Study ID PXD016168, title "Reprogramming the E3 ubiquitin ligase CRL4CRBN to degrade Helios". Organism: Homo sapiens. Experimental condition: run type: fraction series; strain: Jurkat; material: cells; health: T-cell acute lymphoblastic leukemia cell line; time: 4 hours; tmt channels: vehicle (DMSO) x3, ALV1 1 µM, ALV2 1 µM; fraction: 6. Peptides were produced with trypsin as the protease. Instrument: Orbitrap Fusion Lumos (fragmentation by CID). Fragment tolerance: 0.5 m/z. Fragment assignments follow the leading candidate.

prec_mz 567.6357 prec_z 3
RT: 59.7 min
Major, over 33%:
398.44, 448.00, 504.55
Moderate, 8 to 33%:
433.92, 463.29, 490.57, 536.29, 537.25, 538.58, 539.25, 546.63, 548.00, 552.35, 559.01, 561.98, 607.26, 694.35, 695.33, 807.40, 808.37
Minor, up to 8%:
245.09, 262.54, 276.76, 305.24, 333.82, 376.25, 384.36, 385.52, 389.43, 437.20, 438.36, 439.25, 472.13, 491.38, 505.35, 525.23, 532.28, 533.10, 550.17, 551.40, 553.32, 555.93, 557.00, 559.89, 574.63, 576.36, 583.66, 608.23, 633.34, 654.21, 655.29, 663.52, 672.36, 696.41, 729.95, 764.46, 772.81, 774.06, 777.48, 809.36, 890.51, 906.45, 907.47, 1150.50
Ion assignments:
437.20	y3 +FDR
536.29	y4 +V
607.26	y5 +A
694.35	y6 +S
807.40	y7 +I
906.45	y8 +V
546.63	y10²⁺ +GE
672.36	y13²⁺ +GHG
552.35	b3 +[TMT6plex]-QGH
305.24	b4²⁺ +G
398.44	b6²⁺ +GE
448.00	b7²⁺ +V
504.55	b8²⁺ +I
548.00	b9²⁺ +S
777.48	b6-H2O
539.25	b9-NH3²⁺ or b9-H2O²⁺
561.98	p-H2O³⁺
537.25	y4 isotope
553.32	b3 isotope
Best hit: [TMT6plex]-QGHGGEVISAVFDR
Probability: 0.99
Next best: none in contention
Error: +0.5 ppm
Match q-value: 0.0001